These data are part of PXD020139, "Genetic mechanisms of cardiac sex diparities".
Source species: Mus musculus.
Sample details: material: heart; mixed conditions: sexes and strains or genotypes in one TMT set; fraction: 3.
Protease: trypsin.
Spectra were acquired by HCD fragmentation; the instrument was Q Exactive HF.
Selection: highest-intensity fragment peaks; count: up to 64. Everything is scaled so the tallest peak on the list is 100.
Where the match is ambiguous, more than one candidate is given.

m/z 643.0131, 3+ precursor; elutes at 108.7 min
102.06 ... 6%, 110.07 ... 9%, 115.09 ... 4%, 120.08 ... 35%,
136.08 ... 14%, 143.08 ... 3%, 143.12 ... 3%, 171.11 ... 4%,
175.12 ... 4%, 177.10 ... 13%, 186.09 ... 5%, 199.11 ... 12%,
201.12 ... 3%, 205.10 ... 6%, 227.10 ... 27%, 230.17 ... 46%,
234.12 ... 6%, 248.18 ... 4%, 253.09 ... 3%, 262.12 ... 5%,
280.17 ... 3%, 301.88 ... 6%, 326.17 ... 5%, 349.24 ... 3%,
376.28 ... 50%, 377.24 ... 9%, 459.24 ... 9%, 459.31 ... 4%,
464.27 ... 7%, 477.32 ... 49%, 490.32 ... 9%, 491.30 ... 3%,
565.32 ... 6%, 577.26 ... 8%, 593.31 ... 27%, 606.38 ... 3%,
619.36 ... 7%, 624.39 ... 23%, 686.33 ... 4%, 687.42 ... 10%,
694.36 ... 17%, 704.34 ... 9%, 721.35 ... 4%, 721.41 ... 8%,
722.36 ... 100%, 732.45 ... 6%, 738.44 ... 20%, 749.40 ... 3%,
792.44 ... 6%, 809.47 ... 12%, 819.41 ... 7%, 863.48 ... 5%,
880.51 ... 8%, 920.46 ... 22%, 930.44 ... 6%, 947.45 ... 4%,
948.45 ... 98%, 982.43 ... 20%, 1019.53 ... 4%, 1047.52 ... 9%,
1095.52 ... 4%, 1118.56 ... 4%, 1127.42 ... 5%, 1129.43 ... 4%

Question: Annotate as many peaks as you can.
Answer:
376.28  y(1)
477.32  y(2)
624.39  y(3)
738.44  y(4)
809.47  y(5)
880.51  y(6)
377.24  b(1)
464.27  b(2)
593.31  b(3)
722.36  b(4)
819.41  b(5)
948.45  b(6)
1047.52  b(7)
1118.56  b(8)
459.31  y(2)-H2O
606.38  y(3)-H2O
721.41  y(4)-NH3
792.44  y(5)-NH3
863.48  y(6)-NH3
704.34  b(4)-H2O
930.44  b(6)-H2O
349.24  a(1)
565.32  a(3)
694.36  a(4)
920.46  a(6)
1019.53  a(7)
115.09  internal AA-CO
143.08  internal AA
143.12  internal VA-CO
171.11  internal VA
186.09  internal AN
199.11  internal EP-CO
227.10  internal EP
234.12  internal NF-CO
262.12  internal NF
326.17  internal PEV
102.06  immonium E
120.08  immonium F
230.17  cleaved tag

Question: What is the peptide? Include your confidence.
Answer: [TMT6plex]-FSEEPEVAANFTK[TMT6plex] (0.99)

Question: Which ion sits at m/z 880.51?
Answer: m/z 880.51 is labelled y(6), which refers to the last 6 residues (AANFTK), charge 1+.

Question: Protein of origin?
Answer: Nucleolar protein 56 (Nop56, Q9D6Z1), residues 553 to 565.